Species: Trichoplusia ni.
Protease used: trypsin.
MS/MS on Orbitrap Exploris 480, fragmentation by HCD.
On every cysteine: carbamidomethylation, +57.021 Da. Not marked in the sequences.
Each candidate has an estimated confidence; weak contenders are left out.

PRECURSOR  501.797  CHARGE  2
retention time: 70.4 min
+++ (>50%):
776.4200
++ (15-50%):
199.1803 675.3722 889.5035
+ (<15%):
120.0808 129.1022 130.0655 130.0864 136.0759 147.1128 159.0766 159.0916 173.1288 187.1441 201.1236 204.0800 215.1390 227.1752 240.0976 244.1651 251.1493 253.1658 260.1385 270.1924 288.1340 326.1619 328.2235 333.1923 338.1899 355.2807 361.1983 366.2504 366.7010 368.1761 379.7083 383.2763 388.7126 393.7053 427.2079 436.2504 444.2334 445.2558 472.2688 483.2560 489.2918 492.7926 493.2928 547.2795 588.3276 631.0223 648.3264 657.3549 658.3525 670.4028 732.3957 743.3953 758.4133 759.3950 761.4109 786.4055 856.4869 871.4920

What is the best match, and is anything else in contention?
ILTWRWK
How sure: 99%

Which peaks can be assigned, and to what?
776.4200 y5 | 199.1803 a2 | 889.5035 y6 | 675.3722 y4 | 227.1752 b2 | 445.2558 y6++ | 388.7126 y5++ | 759.3950 y5-NH3 | 129.1022 y1-H2O | 444.2334 internal TWR | 871.4920 y6-H2O | 436.2504 y6-H2O++ | 147.1128 y1 | 489.2918 y3 | 333.1923 y2 | 130.0864 y1-NH3 | 670.4028 b5 | 758.4133 y5-H2O | 379.7083 y5-H2O++ | 159.0916 imm W | 492.7926 prec-H2O++ | 215.1390 internal LT | 658.3525 y4-NH3 | 187.1441 internal LT-CO | 338.1899 y4++ | 260.1385 internal TW-CO | 472.2688 y3-NH3 | 328.2235 b3 | 856.4869 b6 | 288.1340 internal TW

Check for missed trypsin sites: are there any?
n = 1; after R5.

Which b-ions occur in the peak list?
b2, b3, b5 and b6.

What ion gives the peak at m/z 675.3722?
m/z 675.3722 is labelled y4, which refers to the last 4 residues (WRWK), charge 1+.